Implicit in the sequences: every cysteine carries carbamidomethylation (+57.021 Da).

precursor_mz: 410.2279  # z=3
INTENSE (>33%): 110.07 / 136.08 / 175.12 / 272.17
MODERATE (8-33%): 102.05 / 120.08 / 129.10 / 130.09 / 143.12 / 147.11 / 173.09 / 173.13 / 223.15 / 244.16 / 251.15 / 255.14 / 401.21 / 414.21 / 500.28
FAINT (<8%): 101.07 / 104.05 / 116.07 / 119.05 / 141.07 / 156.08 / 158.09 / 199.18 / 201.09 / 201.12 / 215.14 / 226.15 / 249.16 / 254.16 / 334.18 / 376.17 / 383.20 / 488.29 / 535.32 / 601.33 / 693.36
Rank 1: YLHITTVEPR
Reliability: firm
Not ruled out: none found
Modified residues: none
Backbone bonds with an ion: 6 of 9
Neutral mass: 1227.662 Da
Identified fragments: imm(E) at 102.05; imm(H) at 110.07; imm(Y) at 136.08; y(1)-NH3 at 158.09; internal TV-CO at 173.13; y(1) at 175.12; internal TV at 201.12; internal IT at 215.14; internal LH-CO at 223.15; a(2) at 249.16; internal LH at 251.15; y(2)-H2O at 254.16; y(2)-NH3 at 255.14; y(2) at 272.17; y(3)-H2O at 383.20; y(3) at 401.21; b(3) at 414.21; y(4) at 500.28; y(5) at 601.33

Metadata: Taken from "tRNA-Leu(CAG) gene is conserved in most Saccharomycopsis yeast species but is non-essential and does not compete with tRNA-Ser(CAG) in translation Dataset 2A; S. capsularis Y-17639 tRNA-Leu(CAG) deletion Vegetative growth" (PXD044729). Sampled organism(s): Saccharomycopsis capsularis. Cells from YPD agar (3 days, 25°C) lysed and digested with LysC/trypsin using the Preomics iST kit (whole lysate or iST fractionation); C18 nanoLC with an ACN gradient; Q Exactive data-dependent top-12 HCD acquisition. Experimental condition: strain: NRRL Y-17639; genotype: tRNA-Leu(CAG) deletion; material: cells; medium: YPD agar; time: 3 days vegetative growth. Enzymatic digestion was performed using trypsin. For these measurements the instrument was Q Exactive. These are deconvoluted peaks, so an ion of higher charge, the precursor included, can appear at its 1+ m/z.